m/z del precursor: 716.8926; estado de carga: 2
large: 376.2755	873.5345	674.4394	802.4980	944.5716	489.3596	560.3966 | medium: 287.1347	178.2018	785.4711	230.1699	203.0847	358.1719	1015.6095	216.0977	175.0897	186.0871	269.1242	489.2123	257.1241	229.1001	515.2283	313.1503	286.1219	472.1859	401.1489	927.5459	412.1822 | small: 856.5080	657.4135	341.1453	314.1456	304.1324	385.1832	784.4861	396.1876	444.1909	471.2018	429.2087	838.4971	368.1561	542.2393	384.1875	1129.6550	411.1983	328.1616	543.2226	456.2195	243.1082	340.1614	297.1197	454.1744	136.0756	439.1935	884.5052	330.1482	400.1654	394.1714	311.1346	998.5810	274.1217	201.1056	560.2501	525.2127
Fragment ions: a2 = 175.0897; internal NA = 186.0871; b2 = 203.0847; internal TN = 216.0977; whole tag = 230.1699; internal QN = 243.1082; internal NAA = 257.1241; internal ATN-H2O = 269.1242; b3-H2O = 286.1219; internal ATN = 287.1347; b3 = 304.1324; internal AQN = 314.1456; internal NAAA = 328.1616; internal ATNA = 358.1719; y1 = 376.2755; internal AAQN = 385.1832; b4-H2O = 400.1654; b4-NH3 = 401.1489; b5-H2O = 471.2018; b5-NH3 = 472.1859; b5 = 489.2123; y2 = 489.3596; b6-H2O = 542.2393; b6-NH3 = 543.2226; b6 = 560.2501; y3 = 560.3966; y4-NH3 = 657.4135; y4 = 674.4394; y5-NH3 = 785.4711; y5 = 802.4980; y6-NH3 = 856.5080; y6 = 873.5345; y7-NH3 = 927.5459; y7 = 944.5716; y8-NH3 = 998.5810; y8 = 1015.6095; y9 = 1129.6550
Peptide candidates: {"MATNAAAQNAIK[TMT6plex]": "99%"}
Formula: C57[13C]4H106N17[15N]O19S
Theoretical neutral mass: 1431.7707 Da
Error: -0.0 ppm
Bond coverage: 10 of 11
Neutral mass: 1431.771 Da
Residues the ladder does not order: M1-A2

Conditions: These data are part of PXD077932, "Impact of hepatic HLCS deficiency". This sample is of Mus musculus origin. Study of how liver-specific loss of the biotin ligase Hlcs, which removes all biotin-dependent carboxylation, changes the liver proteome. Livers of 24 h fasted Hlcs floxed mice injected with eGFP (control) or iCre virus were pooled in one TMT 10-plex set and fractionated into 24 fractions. Sample conditions: run type: fraction series; material: liver; genotype: Hlcs floxed; time: 24 h fasted; tmt mix: eGFP-injected control and iCre-injected Hlcs liver knockout; fraction: 22. Proteolytic enzyme: trypsin. Instrument and fragmentation method: Orbitrap Fusion Lumos, HCD.